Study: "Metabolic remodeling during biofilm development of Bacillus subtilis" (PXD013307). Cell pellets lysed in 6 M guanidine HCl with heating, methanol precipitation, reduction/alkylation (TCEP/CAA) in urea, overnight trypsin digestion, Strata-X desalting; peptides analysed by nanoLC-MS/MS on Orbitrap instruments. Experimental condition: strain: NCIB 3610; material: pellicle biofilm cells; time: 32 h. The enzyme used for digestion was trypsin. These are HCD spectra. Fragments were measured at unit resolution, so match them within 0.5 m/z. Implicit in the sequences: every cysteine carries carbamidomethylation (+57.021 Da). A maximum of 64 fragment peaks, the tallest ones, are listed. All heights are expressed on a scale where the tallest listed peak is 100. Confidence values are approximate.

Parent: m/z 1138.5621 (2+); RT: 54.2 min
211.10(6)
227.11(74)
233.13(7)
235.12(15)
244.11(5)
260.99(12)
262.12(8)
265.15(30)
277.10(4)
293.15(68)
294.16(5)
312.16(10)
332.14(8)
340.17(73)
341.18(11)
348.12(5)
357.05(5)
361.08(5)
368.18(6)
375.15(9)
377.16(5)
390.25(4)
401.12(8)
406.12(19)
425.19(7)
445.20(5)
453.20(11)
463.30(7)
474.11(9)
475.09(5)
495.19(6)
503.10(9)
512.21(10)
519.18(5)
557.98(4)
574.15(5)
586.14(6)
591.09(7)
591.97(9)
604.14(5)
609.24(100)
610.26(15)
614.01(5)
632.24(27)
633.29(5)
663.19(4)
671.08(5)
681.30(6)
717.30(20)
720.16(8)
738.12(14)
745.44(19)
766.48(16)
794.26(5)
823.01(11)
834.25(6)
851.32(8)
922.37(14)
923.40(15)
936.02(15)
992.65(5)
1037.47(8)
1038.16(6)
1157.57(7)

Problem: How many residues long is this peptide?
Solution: 19 amino acid residues.

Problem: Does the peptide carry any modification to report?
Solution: No, there is none to report.

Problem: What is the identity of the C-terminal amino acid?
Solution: Lysine, K.

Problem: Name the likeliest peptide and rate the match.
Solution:
1. YELPELPYAYDALEPHIDK (prob. 99%)

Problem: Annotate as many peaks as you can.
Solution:
y2-H2O 244.11
y2 262.12
a2 265.15
b2 293.15
y3-H2O 357.05
y3 375.15
b3 406.12
y4-NH3 495.19
b4 503.10
y4 512.21
y9++ 519.18
y10-H2O++ 591.97
a5 604.14
y5 609.24
y5 M+1 610.26
b5 632.24
b5 M+1 633.29
a6 717.30
b6 745.44
y13++ 766.48
y14++ 823.01
y7 851.32
y8 922.37
y16++ 936.02
y9 1037.47